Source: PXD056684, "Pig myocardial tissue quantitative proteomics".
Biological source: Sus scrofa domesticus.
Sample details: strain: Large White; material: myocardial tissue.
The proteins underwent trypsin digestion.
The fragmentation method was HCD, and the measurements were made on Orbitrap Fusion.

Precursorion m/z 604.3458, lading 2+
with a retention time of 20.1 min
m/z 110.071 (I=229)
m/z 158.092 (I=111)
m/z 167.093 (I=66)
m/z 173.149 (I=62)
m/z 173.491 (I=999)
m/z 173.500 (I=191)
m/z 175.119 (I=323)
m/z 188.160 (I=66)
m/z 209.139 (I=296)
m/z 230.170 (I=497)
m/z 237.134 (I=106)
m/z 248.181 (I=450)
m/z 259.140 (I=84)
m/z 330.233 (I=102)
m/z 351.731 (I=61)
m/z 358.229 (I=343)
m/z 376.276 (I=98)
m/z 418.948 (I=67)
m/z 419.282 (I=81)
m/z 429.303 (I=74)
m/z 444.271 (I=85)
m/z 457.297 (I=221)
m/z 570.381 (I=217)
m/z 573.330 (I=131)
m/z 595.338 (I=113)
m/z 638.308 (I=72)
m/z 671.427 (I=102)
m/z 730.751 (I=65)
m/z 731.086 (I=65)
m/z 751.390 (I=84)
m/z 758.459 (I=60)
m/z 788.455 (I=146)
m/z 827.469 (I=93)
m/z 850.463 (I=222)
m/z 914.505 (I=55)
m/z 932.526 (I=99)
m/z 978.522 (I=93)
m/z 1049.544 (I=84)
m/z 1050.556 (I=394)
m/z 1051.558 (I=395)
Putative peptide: [TMT6plex]-QVITSSSTR
Probability: 99%
Mods: a TMT 6/10/11-plex tag on the N-terminus; Elemental formula: C47[13C]4H91N14[15N]O18; Monoisotopic mass: 1206.6771 Da; Mass error: -0.0 ppm; Cleavages seen: 7 of 8; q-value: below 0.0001
Assignments: 158.092 y1-NH3; 175.119 y1; 230.170 whole tag; 259.140 y2-NH3; 330.233 a1; 358.229 b1; 429.303 a2; 457.297 b2; 570.381 b3; 595.338 precursor-H2O++; 638.308 y6; 671.427 b4; 751.390 y7; 758.459 b5; 850.463 y8; 914.505 b7-H2O; 932.526 b7